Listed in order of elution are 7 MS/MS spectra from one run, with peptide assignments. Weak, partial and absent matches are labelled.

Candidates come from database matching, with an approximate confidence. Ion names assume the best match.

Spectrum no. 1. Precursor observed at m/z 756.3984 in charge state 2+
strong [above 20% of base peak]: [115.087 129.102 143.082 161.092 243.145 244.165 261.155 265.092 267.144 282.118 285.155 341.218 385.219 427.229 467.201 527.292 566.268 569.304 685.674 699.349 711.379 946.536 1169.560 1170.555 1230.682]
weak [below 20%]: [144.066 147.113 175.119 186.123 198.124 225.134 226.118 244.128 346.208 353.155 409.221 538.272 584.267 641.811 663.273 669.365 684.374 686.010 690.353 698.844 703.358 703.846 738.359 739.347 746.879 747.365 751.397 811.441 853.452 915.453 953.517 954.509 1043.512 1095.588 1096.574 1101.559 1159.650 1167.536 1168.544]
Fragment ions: 147.113 [y1 +K], 244.165 [y2 +P], 946.536 [y8], 1159.650 [y10 +NV], 1230.682 [y11 +A], 282.118 [b2 +SH(+57.02)], 353.155 [b3 +A], 467.201 [b4 +N], 566.268 [b5 +V], 129.102 [y1-H2O], 538.272 [a5]
Possible peptides:
  SH(+57.02)ANVPVNTYKPK [40%]
  (+57.02)-SHANVPVNTYKPK [25%]
These differ only in where the modification sits.
Neutral mass: 1510.782 Da

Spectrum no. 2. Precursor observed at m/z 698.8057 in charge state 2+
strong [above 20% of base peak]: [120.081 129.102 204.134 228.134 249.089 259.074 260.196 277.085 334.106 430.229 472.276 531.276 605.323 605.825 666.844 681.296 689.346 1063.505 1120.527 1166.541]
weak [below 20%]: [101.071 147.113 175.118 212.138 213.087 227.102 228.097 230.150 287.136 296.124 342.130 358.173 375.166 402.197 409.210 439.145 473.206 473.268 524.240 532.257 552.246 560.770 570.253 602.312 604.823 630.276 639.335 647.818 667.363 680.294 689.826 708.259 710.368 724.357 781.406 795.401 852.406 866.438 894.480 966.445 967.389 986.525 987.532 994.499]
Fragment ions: 147.113 [y1 +K], 204.134 [y2 +G], 430.229 [y4 +PE], 531.276 [y5 +T], 602.312 [y6 +A], 689.346 [y7 +S], 852.406 [y8 +Y], 966.445 [y9 +N], 1063.505 [y10 +P], 532.257 [y10²⁺], 1120.527 [y11 +G], 560.770 [y11²⁺], 277.085 [b2 +M(+15.99)E], 334.106 [b3 +G], 708.259 [b6 +PNY], 967.389 [b9 +SAT], 129.102 [y1-H2O], 552.246 [y11-NH3²⁺], 213.087 [b2-CH4SO], 259.074 [b2-H2O], 249.089 [a2], 227.102 [internal PE], 375.166 [internal PNY]
Possible peptides:
  M(+15.99)EGPNYSATPEGK [99%]
Cleavages seen: 10 of 12
Neutral mass: 1395.597 Da

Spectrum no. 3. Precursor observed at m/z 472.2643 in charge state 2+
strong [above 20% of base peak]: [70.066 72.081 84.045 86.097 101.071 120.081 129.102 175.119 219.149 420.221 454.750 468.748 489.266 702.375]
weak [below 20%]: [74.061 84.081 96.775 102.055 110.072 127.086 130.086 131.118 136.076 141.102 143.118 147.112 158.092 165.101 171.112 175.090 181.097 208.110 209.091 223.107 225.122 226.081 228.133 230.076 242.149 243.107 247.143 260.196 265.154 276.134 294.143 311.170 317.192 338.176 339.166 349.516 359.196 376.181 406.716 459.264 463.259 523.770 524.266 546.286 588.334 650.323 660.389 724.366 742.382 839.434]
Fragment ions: 147.112 [y1 +K], 260.196 [y2 +I], 489.266 [y4 +N(+0.98)N], 588.334 [y5 +V], 243.107 [b2 +QN], 129.102 [y1-H2O], 130.086 [y1-NH3], 226.081 [b2-NH3], 339.166 [b3-NH3], 101.071 [a1], 463.259 [prec-H2O²⁺], 72.081 [imm. V], 84.045 [imm. Q-NH3], 84.081 [imm. K-NH3], 86.097 [imm. L/I]
Possible peptides:
  QNIVN(+0.98)NIK [55%]
  QNIVNN(+0.98)IK [30%]
These differ only in where the modification sits.
Neutral mass: 942.514 Da

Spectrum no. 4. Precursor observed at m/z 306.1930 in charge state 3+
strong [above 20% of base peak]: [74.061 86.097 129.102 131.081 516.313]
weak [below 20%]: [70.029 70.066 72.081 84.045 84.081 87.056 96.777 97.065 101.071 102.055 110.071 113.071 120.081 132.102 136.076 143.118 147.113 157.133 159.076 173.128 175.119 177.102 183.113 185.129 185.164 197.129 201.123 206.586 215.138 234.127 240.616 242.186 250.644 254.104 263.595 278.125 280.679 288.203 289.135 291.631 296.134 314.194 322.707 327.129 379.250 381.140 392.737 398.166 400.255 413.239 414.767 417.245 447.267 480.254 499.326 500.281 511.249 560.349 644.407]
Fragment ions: 175.119 [y1 +R], 288.203 [y2 +L], 417.245 [y3 +E], 516.313 [y4 +V], 644.407 [y5 +K], 322.707 [y5²⁺], 379.250 [y6²⁺ +L], 414.767 [y7²⁺ +A], 159.076 [b2 +SA], 400.255 [b4 +LK], 499.326 [b5 +V], 314.194 [y5-NH3²⁺], 131.081 [a2], 157.133 [internal AL-CO], 185.129 [internal AL], 242.186 [internal LK], 72.081 [imm. V], 84.045 [imm. E-H2O], 84.081 [imm. K-NH3], 86.097 [imm. L/I], 102.055 [imm. E]
Possible peptides:
  SALKVELR as its M+1 isotope [99%]
Cleavages seen: 7 of 7
Neutral mass: 915.557 Da (M+1 peak)

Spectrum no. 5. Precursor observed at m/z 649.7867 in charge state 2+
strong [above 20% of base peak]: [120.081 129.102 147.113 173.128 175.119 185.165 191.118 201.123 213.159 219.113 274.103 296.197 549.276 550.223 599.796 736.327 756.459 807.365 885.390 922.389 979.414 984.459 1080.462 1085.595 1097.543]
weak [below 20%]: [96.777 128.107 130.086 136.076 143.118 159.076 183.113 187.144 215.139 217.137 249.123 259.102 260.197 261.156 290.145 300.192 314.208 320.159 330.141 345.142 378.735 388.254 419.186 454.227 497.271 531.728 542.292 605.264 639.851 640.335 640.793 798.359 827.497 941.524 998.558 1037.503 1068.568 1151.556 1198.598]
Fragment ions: 175.119 [y1 +R], 290.145 [y2 +D], 419.186 [y3 +E], 550.223 [y4 +M], 736.327 [y6 +SV], 807.365 [y7 +A], 922.389 [y8 +D], 979.414 [y9 +G], 1080.462 [y10 +T], 219.113 [b2 +AF], 320.159 [b3 +T], 531.728 [y10-H2O²⁺], 605.264 [y11-H2O²⁺], 191.118 [a2], 274.103 [internal TGD], 345.142 [internal TGDA], 120.081 [imm. F]
Possible peptides:
  AFTGDASVMEDR [99%]
Cleavages seen: 9 of 11
Neutral mass: 1297.559 Da

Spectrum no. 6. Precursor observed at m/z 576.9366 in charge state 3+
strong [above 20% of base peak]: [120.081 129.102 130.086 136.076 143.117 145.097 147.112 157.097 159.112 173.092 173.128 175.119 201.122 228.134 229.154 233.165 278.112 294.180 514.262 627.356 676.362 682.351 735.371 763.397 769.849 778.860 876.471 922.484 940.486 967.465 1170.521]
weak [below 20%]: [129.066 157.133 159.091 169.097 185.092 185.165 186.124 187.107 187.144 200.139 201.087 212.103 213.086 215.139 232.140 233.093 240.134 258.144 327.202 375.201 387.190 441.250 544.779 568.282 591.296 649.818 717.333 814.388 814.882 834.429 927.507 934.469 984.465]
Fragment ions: 175.119 [y1 +R], 232.140 [y2 +G], 717.333 [y7], 984.465 [y9-H2O], 159.091 [imm. W]
Possible peptides:
  M(+15.99)DVGLGHWVDGGQQGR as its M+1 isotope [20%]
  MDVGLGHW(+15.99)VDGGQQGR as its M+1 isotope [5%]
These differ only in where the modification sits.
Neutral mass: 1727.788 Da (M+1 peak)

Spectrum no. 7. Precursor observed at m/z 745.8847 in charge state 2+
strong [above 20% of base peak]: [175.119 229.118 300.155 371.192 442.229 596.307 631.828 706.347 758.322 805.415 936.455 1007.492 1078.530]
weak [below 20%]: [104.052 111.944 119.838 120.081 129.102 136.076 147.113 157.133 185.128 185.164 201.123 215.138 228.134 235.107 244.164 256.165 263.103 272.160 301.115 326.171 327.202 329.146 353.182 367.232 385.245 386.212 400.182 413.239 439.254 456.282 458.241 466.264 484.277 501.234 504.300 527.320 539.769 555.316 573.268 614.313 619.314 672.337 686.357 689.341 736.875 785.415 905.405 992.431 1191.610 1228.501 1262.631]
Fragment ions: 175.119 [y1 +R], 619.314 [y5], 706.347 [y6 +S], 805.415 [y7 +V], 936.455 [y8 +M], 1007.492 [y9 +A], 1078.530 [y10 +A], 539.769 [y10²⁺], 1191.610 [y11 +L], 596.307 [y11²⁺], 631.828 [y12²⁺ +A], 689.341 [y13²⁺ +D], 229.118 [b2 +ID], 300.155 [b3 +A], 413.239 [b4 +L], 484.277 [b5 +A], 555.316 [b6 +A], 686.357 [b7 +M], 785.415 [b8 +V], 466.264 [b5-H2O], 201.123 [a2], 272.160 [a3], 385.245 [a4], 456.282 [a5], 527.320 [a6], 736.875 [prec-H2O²⁺], 157.133 [internal AL-CO], 185.128 [internal AL], 256.165 [internal ALA], 327.202 [internal ALAA], 371.192 [internal DALA], 104.052 [imm. M]
Possible peptides:
  IDALAAMVSDSNKR [99%]
Cleavages seen: 10 of 13
Neutral mass: 1489.755 Da

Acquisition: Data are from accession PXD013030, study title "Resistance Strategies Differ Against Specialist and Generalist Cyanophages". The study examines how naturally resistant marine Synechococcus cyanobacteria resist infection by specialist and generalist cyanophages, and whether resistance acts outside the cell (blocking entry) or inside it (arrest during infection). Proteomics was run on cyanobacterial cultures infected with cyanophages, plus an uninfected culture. Conditions of this sample: organism: Synechococcus; treatment: cyanophage infection. Proteins were subjected to digestion with trypsin. Spectra were acquired by HCD fragmentation; the instrument was Q Exactive.